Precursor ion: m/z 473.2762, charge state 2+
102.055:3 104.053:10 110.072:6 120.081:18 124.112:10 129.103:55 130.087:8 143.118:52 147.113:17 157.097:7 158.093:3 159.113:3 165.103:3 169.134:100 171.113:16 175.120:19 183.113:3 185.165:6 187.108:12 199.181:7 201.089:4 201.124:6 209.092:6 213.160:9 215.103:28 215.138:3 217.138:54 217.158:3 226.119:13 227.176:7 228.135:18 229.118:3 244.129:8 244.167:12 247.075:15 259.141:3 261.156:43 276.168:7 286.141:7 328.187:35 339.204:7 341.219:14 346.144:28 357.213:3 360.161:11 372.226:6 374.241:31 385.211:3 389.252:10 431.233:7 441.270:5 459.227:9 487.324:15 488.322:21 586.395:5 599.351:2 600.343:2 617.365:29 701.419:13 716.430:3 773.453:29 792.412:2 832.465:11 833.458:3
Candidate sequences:
- IMDVILNK (confidence 0.99)
Mods: none
Theoretical neutral mass: 944.5365 Da
Matched intensity: 44%
From protein: Small ribosomal subunit protein uS3m (var1, P23351)
Protein positions: 289-296
Measured neutral mass: 944.538 Da
Assignments: 104.053 -> imm. M, 129.103 -> y_1-H2O, 130.087 -> y_1-NH3, 147.113 -> y_1, 217.138 -> a_2, 244.129 -> y_2-NH3, 244.167 -> y_4(2+), 261.156 -> y_2, 328.187 -> internal DVI, 341.219 -> internal ILN, 346.144 -> internal MDV, 357.213 -> y_3-NH3, 360.161 -> b_3, 374.241 -> y_3, 431.233 -> a_4, 441.270 -> internal DVIL, 459.227 -> b_4, 487.324 -> y_4, 586.395 -> y_5, 701.419 -> y_6, 832.465 -> y_7

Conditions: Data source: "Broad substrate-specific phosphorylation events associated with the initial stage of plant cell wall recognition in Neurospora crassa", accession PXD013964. The sample was taken from Neurospora crassa. The sample: strain: FGSC 2489; genotype: wild type; medium: Vogel's salts, pre-grown on 2% sucrose; treatment: D-xylose; dose: 2 mM; time: 2 minute. Digestion: trypsin. Data acquired on Q Exactive.